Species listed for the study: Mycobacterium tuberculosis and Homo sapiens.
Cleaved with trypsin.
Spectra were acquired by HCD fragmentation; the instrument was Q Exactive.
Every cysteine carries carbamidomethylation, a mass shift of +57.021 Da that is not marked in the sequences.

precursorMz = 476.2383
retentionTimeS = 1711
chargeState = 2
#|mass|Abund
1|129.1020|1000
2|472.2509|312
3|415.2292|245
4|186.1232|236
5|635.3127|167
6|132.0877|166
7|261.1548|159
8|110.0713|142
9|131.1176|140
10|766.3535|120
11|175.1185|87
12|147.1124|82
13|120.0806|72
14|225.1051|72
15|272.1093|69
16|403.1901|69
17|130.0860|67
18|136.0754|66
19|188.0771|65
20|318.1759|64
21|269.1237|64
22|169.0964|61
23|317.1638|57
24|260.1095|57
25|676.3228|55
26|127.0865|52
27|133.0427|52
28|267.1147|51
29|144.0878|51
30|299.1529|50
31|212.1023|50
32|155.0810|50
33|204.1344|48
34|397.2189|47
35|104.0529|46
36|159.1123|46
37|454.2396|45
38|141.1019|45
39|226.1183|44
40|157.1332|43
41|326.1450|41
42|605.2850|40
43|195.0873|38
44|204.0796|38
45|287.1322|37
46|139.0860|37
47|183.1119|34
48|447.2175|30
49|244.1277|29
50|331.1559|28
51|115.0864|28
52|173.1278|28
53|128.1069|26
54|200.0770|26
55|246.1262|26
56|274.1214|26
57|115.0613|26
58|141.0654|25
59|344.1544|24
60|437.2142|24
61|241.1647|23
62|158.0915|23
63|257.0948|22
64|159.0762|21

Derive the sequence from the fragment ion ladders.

The neutral mass of the precursor (m/z 476.2383, 2+) is 950.462 Da.

From the C-terminus, the y series, with water plus one proton (19.018) as its origin:
y1 147.1124: +128.0946 = K
y2 204.1344: +57.0220 = G
y3 261.1548: +57.0204 = G
y4 318.1759: +57.0211 = G
y5 415.2292: +97.0533 = P
y6 472.2509: +57.0217 = G
y7 635.3127: +163.0618 = Y
y8 766.3535: +131.0408 = M
Between the last y ion and the whole peptide (MH+): 185.12 = a gap (could be G + K, in either order)

Reading from the N-terminal end, the b series starts at a proton (1.007):
b2 186.1232: +185.1159 = a gap (could be G + K, in either order)
b3 317.1638: +131.0406 = M

That gives (185.1159 Da)MYGPGGGK; these steps do not settle the rest.

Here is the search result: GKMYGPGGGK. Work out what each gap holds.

185.1159: GK, 185.116 by calculation
Calculated mass 950.464 Da; observed 950.462 Da.

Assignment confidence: firm, 99%
Peak identities: 104.0529 [immonium M]; 129.1020 [y1-H2O]; 130.0860 [y1-NH3]; 136.0754 [immonium Y]; 147.1124 [y1]; 169.0964 [b2-NH3]; 186.1232 [b2]; 204.1344 [y2]; 212.1023 [int(GPG)]; 244.1277 [y3-NH3]; 261.1548 [y3]; 269.1237 [int(GPGG)]; 299.1529 [b3-H2O]; 317.1638 [b3]; 318.1759 [y4]; 403.1901 [b9²⁺]; 415.2292 [y5]; 472.2509 [y6]; 635.3127 [y7]; 766.3535 [y8]